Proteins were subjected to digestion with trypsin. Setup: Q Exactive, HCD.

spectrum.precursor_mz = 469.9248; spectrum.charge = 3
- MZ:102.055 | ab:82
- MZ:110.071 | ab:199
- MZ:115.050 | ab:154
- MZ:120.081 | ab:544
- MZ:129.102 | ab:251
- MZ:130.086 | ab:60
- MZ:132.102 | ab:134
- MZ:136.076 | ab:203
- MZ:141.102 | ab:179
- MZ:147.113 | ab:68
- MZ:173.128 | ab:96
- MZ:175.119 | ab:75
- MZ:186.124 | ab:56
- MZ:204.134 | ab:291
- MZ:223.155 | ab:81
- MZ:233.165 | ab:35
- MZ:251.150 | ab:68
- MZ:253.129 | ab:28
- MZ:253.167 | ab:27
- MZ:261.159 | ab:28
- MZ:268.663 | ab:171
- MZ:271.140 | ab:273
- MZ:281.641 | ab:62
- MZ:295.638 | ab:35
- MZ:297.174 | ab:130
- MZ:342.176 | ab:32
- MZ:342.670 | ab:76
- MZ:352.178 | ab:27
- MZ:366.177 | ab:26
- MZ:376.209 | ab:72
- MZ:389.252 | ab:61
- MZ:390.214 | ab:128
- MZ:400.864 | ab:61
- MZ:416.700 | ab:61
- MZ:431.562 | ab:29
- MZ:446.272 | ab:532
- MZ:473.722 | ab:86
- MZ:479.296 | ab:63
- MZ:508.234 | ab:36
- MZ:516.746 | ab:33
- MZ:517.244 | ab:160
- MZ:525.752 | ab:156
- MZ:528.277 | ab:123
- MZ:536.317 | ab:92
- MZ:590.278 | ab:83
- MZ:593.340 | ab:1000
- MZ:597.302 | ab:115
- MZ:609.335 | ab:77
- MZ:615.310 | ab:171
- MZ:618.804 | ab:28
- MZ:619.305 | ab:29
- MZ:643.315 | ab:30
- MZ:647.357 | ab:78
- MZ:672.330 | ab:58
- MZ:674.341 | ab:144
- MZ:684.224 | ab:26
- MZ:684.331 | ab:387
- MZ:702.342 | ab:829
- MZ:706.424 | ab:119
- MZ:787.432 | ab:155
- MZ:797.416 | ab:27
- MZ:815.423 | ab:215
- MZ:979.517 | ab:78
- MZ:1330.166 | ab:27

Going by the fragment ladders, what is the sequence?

The precursor at m/z 469.9248 with charge 3+ has a neutral mass of 1406.753 Da.

The y series is read from the C-terminus and starts from water plus a proton (19.018):
y1 147.113: +128.095 = K
y2 204.134: +57.021 = G
y 446.272: +242.138 = possibly E + L/I, or K + N
y 593.340: +147.068 = F
y 706.424: +113.084 = L/I
From: last y ion; to: whole peptide (MH+); difference: 701.34 = unidentified residues

Series: b; read from: N-terminus; start: a proton (1.007):
b 528.277: +527.270 = unidentified residues
b 615.310: +87.033 = S
b 702.342: +87.032 = S
b 815.423: +113.081 = L/I

These steps get as far as <527.270>SSLF<242.138>GK, leaving the gaps open. L stands for leucine or isoleucine, which have the same mass.

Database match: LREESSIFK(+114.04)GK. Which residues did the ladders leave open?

The gap of 527.270 is LREE, calculated 527.270.
The gap of 242.138 is K(+114.04), calculated 242.138.
The whole peptide comes to 1406.752 Da, against 1406.753 measured.

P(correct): 99%
Marked peaks: y1 147.113, y2 204.134, y3 446.272, y4 593.340, y4^2 297.174, y5 706.424, b4 528.277, b5 615.310, b6 702.342, b7 815.423, y1-H2O 129.102, y1-NH3 130.086, y2-H2O 186.124, b2-NH3 253.167, b5-H2O 597.302, b6-H2O 684.331, b6-H2O^2 342.670, b7-H2O 797.416, a7 787.432, internal IF-CO 233.165, internal IF 261.159, internal FK(+114.04) 390.214, imm(E) 102.055, imm(F) 120.081